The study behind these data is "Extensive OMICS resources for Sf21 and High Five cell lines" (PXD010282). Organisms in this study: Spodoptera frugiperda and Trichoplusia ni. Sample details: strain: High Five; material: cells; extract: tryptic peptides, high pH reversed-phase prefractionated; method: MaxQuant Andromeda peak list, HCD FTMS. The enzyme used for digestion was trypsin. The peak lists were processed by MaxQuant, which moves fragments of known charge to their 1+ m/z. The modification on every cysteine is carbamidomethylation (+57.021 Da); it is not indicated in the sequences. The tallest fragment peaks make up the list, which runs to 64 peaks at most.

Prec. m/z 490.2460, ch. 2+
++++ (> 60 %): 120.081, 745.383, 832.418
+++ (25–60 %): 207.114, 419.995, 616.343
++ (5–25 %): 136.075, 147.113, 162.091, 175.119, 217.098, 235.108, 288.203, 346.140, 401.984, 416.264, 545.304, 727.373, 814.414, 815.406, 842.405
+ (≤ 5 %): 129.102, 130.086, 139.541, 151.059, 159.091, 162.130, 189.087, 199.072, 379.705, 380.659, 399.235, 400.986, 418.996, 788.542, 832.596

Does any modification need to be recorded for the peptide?
Negative.

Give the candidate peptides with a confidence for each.
FSEAEQLR
Posterior probability: 0.99

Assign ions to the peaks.
ion	m/z
F immonium	120.08
y1+	175.12
a2+	207.11
b2-H2O+	217.10
b2+	235.11
y2+	288.20
b3-H2O+	346.14
y3-NH3+	399.24
y3+	416.26
y4+	545.30
y5+	616.34
y6-H2O+	727.37
y6+	745.38
y7-H2O+	814.41
y7+	832.42

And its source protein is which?
Zinc finger protein 845-like (LOC113493812, A0A7E5VH46, Trichoplusia ni), residues 446 to 453.

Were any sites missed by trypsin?
It has none.

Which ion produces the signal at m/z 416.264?
Peak at m/z 416.264, assigned y3+: the last 3 residues (QLR), charge 1+.

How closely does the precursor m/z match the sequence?
Compared with the calculated m/z (490.2458), the error amounts to +0.4 ppm.